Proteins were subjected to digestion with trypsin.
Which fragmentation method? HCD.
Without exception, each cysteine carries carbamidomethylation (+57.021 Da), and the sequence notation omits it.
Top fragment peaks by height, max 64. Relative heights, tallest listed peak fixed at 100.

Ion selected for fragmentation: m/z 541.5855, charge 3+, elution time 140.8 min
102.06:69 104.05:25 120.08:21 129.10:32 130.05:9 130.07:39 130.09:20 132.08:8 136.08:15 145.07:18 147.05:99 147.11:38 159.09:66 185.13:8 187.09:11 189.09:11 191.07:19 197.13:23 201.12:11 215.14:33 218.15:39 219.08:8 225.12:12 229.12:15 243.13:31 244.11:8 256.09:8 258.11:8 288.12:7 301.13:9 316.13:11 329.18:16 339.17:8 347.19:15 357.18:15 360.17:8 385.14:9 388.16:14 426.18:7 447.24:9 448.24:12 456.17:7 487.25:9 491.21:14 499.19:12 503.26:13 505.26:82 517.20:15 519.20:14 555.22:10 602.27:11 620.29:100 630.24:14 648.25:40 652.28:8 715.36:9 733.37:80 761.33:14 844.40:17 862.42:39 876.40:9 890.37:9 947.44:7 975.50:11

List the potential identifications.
{"MSGGWELELN[Deamidated]GTEAK": "99%"}

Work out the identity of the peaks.
102.06 -> Imm-E, 104.05 -> Imm-M, 129.10 -> y1-H2O, 130.09 -> y1-NH3, 147.11 -> y1, 159.09 -> Imm-W, 201.12 -> y2-NH3, 215.14 -> int. EL-CO, 218.15 -> y2, 219.08 -> b2, 225.12 -> int. EL-H2O, 229.12 -> int. LN[Deamidated], 243.13 -> int. EL, 244.11 -> int. GW, 301.13 -> int. GGW, 316.13 -> int. WE, 329.18 -> y3-H2O, 347.19 -> y3, 388.16 -> int. SGGW, 448.24 -> y4, 487.25 -> y5-H2O, 491.21 -> a5, 505.26 -> y5, 519.20 -> b5, 602.27 -> y6-H2O, 620.29 -> y6, 630.24 -> b6-H2O, 648.25 -> b6, 715.36 -> y7-H2O, 733.37 -> y7, 761.33 -> b7, 844.40 -> y8-H2O, 862.42 -> y8, 890.37 -> b8, 975.50 -> y9